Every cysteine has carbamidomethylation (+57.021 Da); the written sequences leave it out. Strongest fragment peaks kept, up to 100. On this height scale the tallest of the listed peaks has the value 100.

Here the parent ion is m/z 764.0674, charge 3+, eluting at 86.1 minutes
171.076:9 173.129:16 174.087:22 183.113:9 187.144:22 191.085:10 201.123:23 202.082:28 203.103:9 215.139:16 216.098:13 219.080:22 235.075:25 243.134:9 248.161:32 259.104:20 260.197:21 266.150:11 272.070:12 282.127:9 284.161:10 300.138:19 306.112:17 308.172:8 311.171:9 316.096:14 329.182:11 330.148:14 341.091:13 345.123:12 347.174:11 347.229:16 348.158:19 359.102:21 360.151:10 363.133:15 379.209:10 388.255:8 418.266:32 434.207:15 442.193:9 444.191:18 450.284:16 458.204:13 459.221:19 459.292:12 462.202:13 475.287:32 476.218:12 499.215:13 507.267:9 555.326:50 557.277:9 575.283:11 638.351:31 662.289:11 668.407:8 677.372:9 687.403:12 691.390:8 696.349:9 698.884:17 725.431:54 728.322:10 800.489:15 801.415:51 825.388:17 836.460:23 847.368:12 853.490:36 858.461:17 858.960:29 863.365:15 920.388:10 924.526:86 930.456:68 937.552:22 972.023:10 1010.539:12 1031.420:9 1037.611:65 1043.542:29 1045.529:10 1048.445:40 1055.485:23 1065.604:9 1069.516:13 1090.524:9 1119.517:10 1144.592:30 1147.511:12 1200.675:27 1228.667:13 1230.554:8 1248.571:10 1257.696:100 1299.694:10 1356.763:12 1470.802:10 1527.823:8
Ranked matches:
  ISM(ox)AGVTSGNVGYLAQGIHAVTK - 0.99
Formula: C99H164N28O32S
Error: +0.7 ppm
Matched intensity: 45%
Backbone bonds with an ion: 18 of 22
Protein match: Aspartate aminotransferase (LOC127351628, A0A8C4EX40)
Neutral mass: 2289.180 Da
Order not fixed by the main ion series: I1-S2, A4-G5, T7-S8, T22-K23
Assigned peaks: y12 1257.696; y9 924.526; y10 1037.611; y7 725.431; y5 555.326; y8 853.490; y2 248.161; y4 418.266; y17^2 M+1 858.960; y11 1200.675; y8-NH3 836.460; b2 201.123; int(SGN) 259.104; b3 348.158; y17^2 858.461; int(SM(ox)A) 306.112; y3 347.229; a2 173.129; int(SM(ox)AG) 363.133; int(NVGY) 434.207; b3-H2O 330.148; b5-H2O 458.204; y13 1356.763; b5 476.218; int(AGVT) 329.182; b6 575.283; y14 1470.802; y20^2 972.023; int(GIHA) 379.209; b3-CH4SO 284.161; int(TSGN) 360.151; b2-H2O 183.113; b12 1090.524; b6-H2O 557.277; y6 668.407; y15 1527.823; int(GIH) 308.172

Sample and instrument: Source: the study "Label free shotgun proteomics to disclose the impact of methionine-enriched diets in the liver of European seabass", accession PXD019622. The sample comes from Dicentrarchus labrax. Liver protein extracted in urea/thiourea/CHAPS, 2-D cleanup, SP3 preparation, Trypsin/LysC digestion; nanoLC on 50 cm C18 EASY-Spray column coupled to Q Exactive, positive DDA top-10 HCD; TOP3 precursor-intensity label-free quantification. Conditions of this sample: material: liver; time: 85 days of feeding. The sample was digested using trypsin. For these measurements the instrument was Q Exactive.